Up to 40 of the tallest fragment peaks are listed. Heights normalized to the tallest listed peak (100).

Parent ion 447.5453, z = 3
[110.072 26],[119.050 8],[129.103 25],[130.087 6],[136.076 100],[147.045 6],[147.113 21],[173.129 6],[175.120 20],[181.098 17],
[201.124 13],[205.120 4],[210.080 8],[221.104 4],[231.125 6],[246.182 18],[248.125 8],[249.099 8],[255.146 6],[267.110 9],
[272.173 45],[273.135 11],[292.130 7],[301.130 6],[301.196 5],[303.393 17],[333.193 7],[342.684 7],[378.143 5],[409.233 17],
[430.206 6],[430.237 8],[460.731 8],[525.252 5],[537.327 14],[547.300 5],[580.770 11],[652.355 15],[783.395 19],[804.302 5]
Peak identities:
m/z 175.120: y1
m/z 272.173: y2
m/z 409.233: y3
m/z 205.120: y3(2+)
m/z 537.327: y4
m/z 652.355: y5
m/z 783.395: y6
m/z 460.731: y7(2+)
m/z 525.252: y8(2+)
m/z 292.130: b2
m/z 804.302: b6
m/z 255.146: y2-NH3
m/z 580.770: y9-NH3(2+)
m/z 249.099: internal-EH-H2O
m/z 267.110: internal-EH
m/z 110.072: imm(H)
m/z 136.076: imm(Y)
Sequences that fit:
1. YQEHMDKHPR: 0.99
PTMs: none
Precursor mass error: +3.7 ppm
Cleavages seen: 8 of 9
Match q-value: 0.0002
Protein match: Small ribosomal subunit protein uS15m (bonsai, Q8WTC1)
Protein positions: 124-133
Organism: Drosophila melanogaster
Precursor neutral mass: 1339.614 Da
Stretches of unproven order: Y1-Q2

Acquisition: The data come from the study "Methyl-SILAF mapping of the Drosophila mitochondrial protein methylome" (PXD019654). The sample under study is from Drosophila melanogaster. The digest was prepared with trypsin. Fragmentation was carried out by HCD.